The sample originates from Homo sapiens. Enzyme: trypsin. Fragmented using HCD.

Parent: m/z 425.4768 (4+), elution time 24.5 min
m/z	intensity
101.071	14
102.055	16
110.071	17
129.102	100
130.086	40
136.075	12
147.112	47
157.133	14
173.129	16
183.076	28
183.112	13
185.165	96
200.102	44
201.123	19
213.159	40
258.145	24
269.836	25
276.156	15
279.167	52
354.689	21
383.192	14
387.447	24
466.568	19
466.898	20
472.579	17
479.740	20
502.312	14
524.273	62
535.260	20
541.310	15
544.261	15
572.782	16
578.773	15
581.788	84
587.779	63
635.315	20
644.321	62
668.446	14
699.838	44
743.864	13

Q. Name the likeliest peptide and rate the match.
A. VIAQLSEC[Carbamidomethyl]EKHKEK
Match confidence: high, 99%

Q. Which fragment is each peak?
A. [(101.07, "Q immonium"), (102.06, "E immonium"), (110.07, "H immonium"), (129.10, "y1-H2O"), (130.09, "y1-NH3"), (147.11, "y1"), (173.13, "int(LS-CO)"), (183.11, "int(LS-H2O)"), (185.17, "a2"), (200.10, "int(AQ)"), (201.12, "int(LS)"), (213.16, "b2"), (258.15, "y2-H2O"), (276.16, "y2"), (479.74, "y7++"), (524.27, "y4-NH3"), (535.26, "y8-H2O++"), (541.31, "y4"), (544.26, "y8++"), (578.77, "y9-H2O++"), (587.78, "y9++"), (635.32, "y10-H2O++"), (644.32, "y10++"), (699.84, "y11-NH3++"), (743.86, "y12++")]

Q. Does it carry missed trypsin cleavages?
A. The enzyme failed to cut after K10 and K12, giving a count of 2.

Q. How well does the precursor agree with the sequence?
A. We calculate m/z 425.4765, so the error is +0.6 ppm.